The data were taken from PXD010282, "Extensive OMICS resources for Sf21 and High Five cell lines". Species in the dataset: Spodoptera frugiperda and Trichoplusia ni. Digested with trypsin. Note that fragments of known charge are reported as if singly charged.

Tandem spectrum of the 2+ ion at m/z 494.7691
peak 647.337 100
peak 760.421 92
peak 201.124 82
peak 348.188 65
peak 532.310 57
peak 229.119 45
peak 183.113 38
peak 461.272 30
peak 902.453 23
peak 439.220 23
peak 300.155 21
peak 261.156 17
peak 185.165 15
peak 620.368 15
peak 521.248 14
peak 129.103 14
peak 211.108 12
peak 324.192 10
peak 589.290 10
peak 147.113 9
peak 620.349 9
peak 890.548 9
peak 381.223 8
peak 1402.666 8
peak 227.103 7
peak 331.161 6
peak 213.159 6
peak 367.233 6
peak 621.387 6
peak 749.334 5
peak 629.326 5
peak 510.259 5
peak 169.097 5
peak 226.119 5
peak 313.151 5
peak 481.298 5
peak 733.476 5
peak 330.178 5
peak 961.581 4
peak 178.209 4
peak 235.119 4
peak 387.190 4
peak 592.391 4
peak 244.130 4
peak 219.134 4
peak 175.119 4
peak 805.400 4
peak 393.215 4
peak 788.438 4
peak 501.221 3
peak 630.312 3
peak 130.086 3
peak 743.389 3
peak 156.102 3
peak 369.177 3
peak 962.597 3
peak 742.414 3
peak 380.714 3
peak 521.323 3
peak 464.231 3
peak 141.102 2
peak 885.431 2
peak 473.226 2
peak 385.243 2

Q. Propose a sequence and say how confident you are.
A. EVLDAISNK
Chance of being right: 99%
Alternatives: none

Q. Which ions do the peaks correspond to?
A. 147.113: y1, 261.156: y2, 348.188: y3, 461.272: y4, 532.310: y5, 647.337: y6, 760.421: y7, 380.714: y7++, 229.119: b2, 129.103: y1-H2O, 130.086: y1-NH3, 244.130: y2-NH3, 330.178: y3-H2O, 331.161: y3-NH3, 629.326: y6-H2O, 630.312: y6-NH3, 742.414: y7-H2O, 743.389: y7-NH3, 211.108: b2-H2O, 324.192: b3-H2O, 439.220: b4-H2O, 510.259: b5-H2O, 201.124: a2, 185.165: VL-CO internal, 213.159: VL internal, 300.155: LDA internal, 387.190: DAIS internal

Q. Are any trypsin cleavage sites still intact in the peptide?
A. Zero.

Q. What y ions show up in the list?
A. y1, y2, y3, y4, y5, y6 and y7.